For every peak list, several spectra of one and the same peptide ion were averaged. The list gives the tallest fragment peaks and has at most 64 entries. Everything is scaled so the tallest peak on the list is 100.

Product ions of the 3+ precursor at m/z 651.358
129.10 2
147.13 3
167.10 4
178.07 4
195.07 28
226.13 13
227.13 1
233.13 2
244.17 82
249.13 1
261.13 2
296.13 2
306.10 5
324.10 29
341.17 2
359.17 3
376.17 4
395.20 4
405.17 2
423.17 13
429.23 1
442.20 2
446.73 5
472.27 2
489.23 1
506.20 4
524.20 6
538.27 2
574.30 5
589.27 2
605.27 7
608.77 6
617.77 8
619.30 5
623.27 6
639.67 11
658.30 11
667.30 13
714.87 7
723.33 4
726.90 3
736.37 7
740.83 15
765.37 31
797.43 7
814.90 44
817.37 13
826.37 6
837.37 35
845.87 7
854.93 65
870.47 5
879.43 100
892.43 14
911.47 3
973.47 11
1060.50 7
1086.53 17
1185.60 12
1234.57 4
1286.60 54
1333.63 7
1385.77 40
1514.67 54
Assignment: GHEVTVLRPSASVFLDPK (0.99)
Matched intensity: 65%
Residues the ladder does not order: G1-H2, P9-A11
Fragment ions: {"129.10": "y1-H2O", "147.13": "y1", "167.10": "a2", "195.07": "b2", "226.13": "y2-H2O", "244.17": "y2", "296.13": "a3", "306.10": "b3-H2O", "324.10": "b3", "359.17": "y3", "395.20": "a4", "423.17": "b4", "446.73": "b8²⁺", "472.27": "y4", "506.20": "b5-H2O", "524.20": "b5", "574.30": "b11²⁺", "605.27": "b6-H2O", "617.77": "b12²⁺", "619.30": "y5", "623.27": "b6", "658.30": "b13-H2O²⁺", "667.30": "b13²⁺", "714.87": "y13²⁺", "736.37": "b7", "740.83": "b14²⁺", "765.37": "y14²⁺", "797.43": "b15²⁺", "814.90": "y15²⁺", "854.93": "b16²⁺", "870.47": "y16-H2O²⁺", "879.43": "y16²⁺", "892.43": "b8", "1060.50": "y10", "1234.57": "b12", "1333.63": "b13"}

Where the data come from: The biological material was derived from Rattus norvegicus. Fragmentation type: CID. Fragment tolerance: 0.5 m/z.